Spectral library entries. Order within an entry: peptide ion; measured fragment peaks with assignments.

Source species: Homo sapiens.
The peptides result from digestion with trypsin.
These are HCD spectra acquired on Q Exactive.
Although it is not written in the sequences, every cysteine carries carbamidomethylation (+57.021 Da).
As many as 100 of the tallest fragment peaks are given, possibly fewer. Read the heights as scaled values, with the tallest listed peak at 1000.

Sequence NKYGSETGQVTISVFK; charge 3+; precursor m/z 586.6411
(101.071 134) (imm Q)
(102.055 97) (imm E)
(110.071 102)
(120.081 80) (imm F)
(124.039 43)
(129.066 90)
(129.102 416) (y1-H2O)
(130.086 108) (y1-NH3)
(136.076 101) (imm Y)
(147.113 183) (y1)
(157.133 423)
(159.076 41)
(173.128 81)
(175.119 191)
(183.113 39)
(185.092 69)
(185.129 91)
(186.087 91)
(187.144 93)
(189.087 42)
(199.071 50)
(201.123 69)
(205.064 42)
(209.092 64)
(213.087 37)
(215.139 98)
(217.082 119)
(226.118 100) (b2-NH3)
(233.092 76)
(240.134 36)
(243.145 75) (b2)
(251.150 36)
(261.087 63)
(275.208 34)
(278.113 99)
(284.160 49) (int TIS-H2O)
(287.135 37) (int TGQ)
(288.119 70) (int ETG)
(294.181 171) (y2)
(302.170 36) (int TIS)
(312.155 33)
(312.177 144)
(361.149 44)
(380.193 34)
(383.228 52)
(389.145 259)
(393.250 47) (y3)
(406.209 40) (b3)
(425.262 115)
(455.155 34)
(462.199 67)
(472.182 403)
(480.281 210) (y4)
(490.193 199)
(496.298 171)
(543.257 44)
(550.262 38) (b5)
(569.285 42)
(569.785 46)
(571.250 90)
(575.296 113)
(577.289 46)
(577.790 62)
(581.299 294)
(582.822 74)
(583.330 1000)
(593.365 133) (y5)
(645.824 58)
(646.376 46)
(651.352 155)
(658.281 49)
(677.324 62)
(677.823 132)
(679.301 94) (b6)
(682.398 323)
(694.413 428) (y6)
(706.867 60)
(715.872 88)
(717.412 62)
(772.414 67)
(780.352 49) (b7)
(783.446 254)
(793.480 254) (y7)
(807.401 55)
(815.930 51)
(820.382 33)
(837.373 45) (b8)
(845.422 33)
(848.454 76)
(854.429 49)
(904.508 38) (y8-NH3)
(921.535 42) (y8)
(922.510 36)
(947.420 35) (b9-H2O)
(961.537 43) (y9-NH3)
(965.430 115) (b9)
(978.561 49) (y9)
(995.490 38)
(1051.554 52)
(1164.637 36)
Assignment confidence: near certain, 99%

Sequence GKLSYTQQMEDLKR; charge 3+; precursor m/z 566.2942
(101.071 196) (imm Q)
(102.055 37) (imm E)
(104.053 95) (imm M)
(110.071 56)
(119.081 32)
(120.081 145)
(129.066 43)
(129.102 1000)
(136.076 276) (imm Y)
(141.102 53) (b3-H2O++)
(147.112 52)
(169.097 83) (b2-NH3)
(169.133 97)
(173.128 36) (int LS-CO)
(175.119 269) (y1)
(186.124 377) (b2)
(197.128 96)
(201.123 66) (int LS)
(204.134 35)
(208.653 35) (y3++)
(214.119 62)
(223.108 145) (int SY-CO)
(230.113 82) (int TQ)
(237.123 36) (int YT-CO)
(240.098 35)
(249.159 74)
(251.103 79) (int SY)
(265.118 40) (int YT)
(268.165 324)
(270.181 45)
(275.171 48)
(277.154 44)
(281.197 144) (b3-H2O)
(286.174 34)
(290.081 60)
(296.160 199)
(299.207 130) (b3)
(303.214 75) (y2)
(321.681 33) (y5-H2O++)
(323.147 37)
(334.140 36)
(346.176 81)
(365.218 163)
(380.703 41) (b7-H2O++)
(386.239 47) (b4)
(393.212 139)
(396.208 33) (y6++)
(416.298 203) (y3)
(418.242 84)
(437.185 34)
(451.229 51) (y7-H2O++)
(451.723 61) (y7-NH3++)
(469.250 38)
(492.283 50) (int KLSY)
(506.747 44)
(507.242 39)
(515.260 56) (y8-H2O++)
(515.753 89) (y8-NH3++)
(524.266 41) (y8++)
(526.272 229)
(531.325 228) (y4)
(535.301 36)
(539.752 35)
(548.265 56)
(549.305 67) (b5)
(574.790 134) (y9++)
(632.342 70) (b6-H2O)
(639.356 264)
(642.356 44) (y5-H2O)
(650.353 42) (b6)
(656.320 91) (y10++)
(660.366 462) (y5)
(667.377 42)
(689.357 65)
(690.830 36) (y11-H2O++)
(691.322 49) (y11-NH3++)
(699.836 152) (y11++)
(720.416 32)
(738.425 382)
(747.870 43) (y12-NH3++)
(756.379 132) (y12++)
(778.409 65) (b7)
(788.427 34)
(791.406 552) (y6)
(800.360 47)
(801.376 34)
(817.469 38)
(818.472 50)
(835.479 194)
(901.459 59) (y7-H2O)
(902.438 186) (y7-NH3)
(906.467 53) (b8)
(919.465 346) (y7)
(984.476 39)
(1013.478 37)
(1030.497 98) (y8-NH3)
(1047.524 139) (y8)
(1131.544 40) (y9-NH3)
(1148.571 155) (y9)
(1311.640 32) (y10)
Assignment confidence: near certain, 99%

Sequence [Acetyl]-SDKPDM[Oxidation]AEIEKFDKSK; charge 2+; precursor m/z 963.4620
(103.493 42)
(103.549 31)
(107.049 90)
(107.104 78)
(129.102 907) (y1-H2O)
(172.636 20)
(216.134 31) (y2-H2O)
(226.118 310)
(227.065 24) (b2-H2O)
(234.145 113) (y2)
(240.857 19)
(244.129 265) (int DK)
(337.150 49)
(344.229 41) (y3-H2O)
(355.161 117) (b3-H2O)
(360.121 23) (int PDM[Oxidation])
(362.239 200) (y3)
(373.171 64) (b3)
(391.197 19) (int KFD)
(431.158 21) (int PDM[Oxidation]A)
(470.224 29) (b4)
(477.266 107) (y4)
(517.297 26)
(519.291 20) (int KFDK)
(560.201 35) (int PDM[Oxidation]AE)
(585.250 199) (b5)
(606.324 24) (y5-H2O)
(624.333 126) (y5)
(660.810 19)
(668.287 39) (b6-CH4SO)
(673.285 23) (int PDM[Oxidation]AEI)
(724.857 20)
(736.372 28)
(739.326 24) (b7-CH4SO)
(745.378 97) (y13-CH4SO++)
(750.845 19)
(752.428 133) (y6)
(768.372 44) (y13-H2O++)
(777.377 231) (y13++)
(782.842 71) (b13++)
(800.423 23)
(802.324 22)
(803.321 24) (b7)
(809.425 103) (y14-CH4SO++)
(814.891 82)
(832.421 37) (y14-H2O++)
(837.883 24) (b14-H2O++)
(840.396 27)
(841.424 320) (y14++)
(846.891 195) (b14++)
(858.408 63)
(863.464 20) (y7-H2O)
(866.940 27) (y15-CH4SO++)
(867.413 57)
(868.361 27) (b8-CH4SO)
(872.397 45)
(872.492 21)
(881.477 94) (y7)
(881.904 26)
(890.404 108) (b15++)
(898.938 56) (y15++)
(899.417 125)
(899.517 217)
(913.455 28)
(922.455 190)
(930.424 29)
(931.460 1000) (p-CH4SO++)
(932.362 42) (b8)
(945.447 55)
(954.454 367) (p-H2O++)
(981.447 31) (b9-CH4SO)
(994.555 103) (y8)
(1045.444 51) (b9)
(1077.484 21)
(1105.583 19) (y9-H2O)
(1110.493 29) (b10-CH4SO)
(1123.595 83) (y9)
(1128.517 43)
(1174.490 60) (b10)
(1192.514 56)
(1194.634 105) (y10)
(1238.591 41) (b11-CH4SO)
(1256.614 41)
(1277.671 77) (y11-CH4SO)
(1302.586 63) (b11)
(1320.610 64)
(1341.669 120) (y11)
(1343.645 26)
(1392.702 26) (y12-CH4SO)
(1407.644 25)
(1425.653 23)
(1431.642 20) (b12-H2O)
(1449.657 31) (b12)
(1456.696 41) (y12)
(1471.736 43)
(1489.750 393) (y13-CH4SO)
(1500.672 59) (b13-CH4SO)
(1535.738 61) (y13-H2O)
(1553.749 462) (y13)
(1564.674 98) (b13)
Assignment confidence: near certain, 99%

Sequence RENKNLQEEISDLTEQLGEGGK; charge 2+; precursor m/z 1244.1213
(129.102 82) (y1-H2O)
(130.086 22) (y1-NH3)
(137.287 38)
(137.342 32)
(138.232 221)
(138.239 22)
(138.287 317)
(138.294 31)
(138.343 137)
(147.113 42) (y1)
(204.134 41) (y2)
(261.155 305) (y3)
(286.151 106) (b2)
(311.019 51)
(311.144 57)
(311.167 22)
(311.270 29)
(359.156 32) (int TEQ)
(372.187 49) (y4-H2O)
(390.197 136) (y4)
(400.193 64) (b3)
(429.209 29) (y5-H2O)
(447.219 758) (y5)
(472.241 23) (int LTEQ)
(528.288 123) (b4)
(542.294 33) (y6-H2O)
(560.303 427) (y6)
(642.331 92) (b5)
(670.351 60) (y7-H2O)
(671.334 143) (b11++)
(688.361 286) (y7)
(727.420 58) (a6)
(728.852 44) (b12++)
(755.414 139) (b6)
(785.395 23) (b13++)
(787.381 26)
(799.392 39) (y8-H2O)
(817.403 187) (y8)
(883.474 161) (b7)
(891.434 26) (b15-H2O++)
(900.441 61) (b15++)
(908.951 49)
(918.451 217) (y9)
(955.462 28) (b16-H2O++)
(955.961 40) (b16-NH3++)
(964.470 148) (b16++)
(984.522 24) (a8)
(995.490 21) (b8-NH3)
(1004.185 28)
(1007.013 23)
(1012.007 25) (b17-H2O++)
(1012.513 232) (b8)
(1020.532 23)
(1020.867 29)
(1021.011 80) (b17++)
(1021.195 30)
(1031.534 443) (y10)
(1049.520 36) (b18++)
(1100.048 25)
(1105.040 22) (b19-H2O++)
(1105.533 54) (b19-NH3++)
(1113.568 25) (a9)
(1114.044 191) (b19++)
(1124.531 22) (b9-NH3)
(1134.047 27) (b20-NH3++)
(1141.557 234) (b9)
(1146.560 93) (y11)
(1162.552 32) (b21-NH3++)
(1171.066 67) (b21++)
(1180.071 133)
(1214.598 22)
(1215.589 47) (y12-H2O)
(1222.104 51)
(1226.107 28)
(1226.618 122)
(1227.098 115)
(1229.606 25)
(1233.593 214) (y12)
(1235.112 404) (p-H2O++)
(1235.608 1000) (p-NH3++)
(1254.641 226) (b10)
(1323.664 30) (b11-H2O)
(1341.675 71) (b11)
(1346.679 96) (y13)
(1439.675 42) (b12-NH3)
(1456.699 405) (b12)
(1475.715 63) (y14)
(1530.790 21)
(1569.784 119) (b13)
(1604.759 55) (y15)
(1652.823 30) (b14-H2O)
(1670.830 59) (b14)
(1732.828 26) (y16)
(1771.882 22) (a15)
(1799.876 145) (b15)
(1845.900 21) (y17)
(1927.931 80) (b16)
(2013.023 38) (a17)
(2041.018 93) (b17)
(2098.030 23) (b18)
Assignment confidence: near certain, 99%

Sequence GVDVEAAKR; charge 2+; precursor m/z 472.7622
(101.071 43)
(102.055 45) (imm E)
(105.066 184)
(110.072 118)
(111.056 38)
(112.087 48) (imm R-NH3)
(113.071 37)
(115.087 27)
(120.081 250)
(129.066 40)
(129.102 1000) (a2)
(130.086 110)
(131.081 30)
(136.076 37)
(141.066 72)
(147.113 221)
(157.097 231) (b2)
(158.092 36) (y1-NH3)
(165.102 32)
(169.097 25)
(175.119 289) (y1)
(186.087 70)
(186.124 37)
(187.071 37)
(187.108 149) (int VD-CO)
(198.087 70)
(199.180 128)
(200.102 34)
(200.139 31) (int AK)
(201.123 38) (int VE-CO)
(207.113 26)
(207.900 26)
(213.033 51)
(215.102 58) (int VD)
(215.114 118)
(220.075 45)
(226.153 32)
(227.102 29)
(227.176 80)
(229.118 28) (int VE)
(230.077 110)
(240.134 55)
(244.166 307)
(246.156 27)
(246.181 38)
(248.070 96)
(253.166 34)
(257.161 31)
(258.145 110)
(272.124 295) (b3)
(275.171 34)
(276.155 57)
(287.668 26) (y5++)
(297.156 27)
(299.135 27)
(315.166 48)
(326.148 45)
(327.129 30)
(332.192 95)
(333.177 43)
(337.203 64) (y6++)
(342.203 50)
(343.160 42)
(343.196 35)
(345.224 29)
(356.146 38)
(357.224 28) (y3-NH3)
(374.250 69) (y3)
(394.716 144) (y7++)
(400.267 86)
(400.705 26)
(411.222 27)
(412.282 32)
(415.227 31)
(429.565 26)
(437.213 56)
(443.762 42)
(445.288 285) (y4)
(454.239 27)
(455.220 83)
(455.286 111)
(487.226 106)
(502.250 188)
(551.224 143)
(556.320 40) (y5-H2O)
(574.330 543) (y5)
(603.297 79)
(634.293 255)
(668.405 28)
(673.398 224) (y6)
(698.292 205)
(716.382 70)
(730.344 34)
(744.421 25)
(771.398 34) (y7-NH3)
(788.425 719) (y7)
(796.334 34)
(797.448 28)
(809.402 54)
(826.429 179)
Assignment confidence: near certain, 99%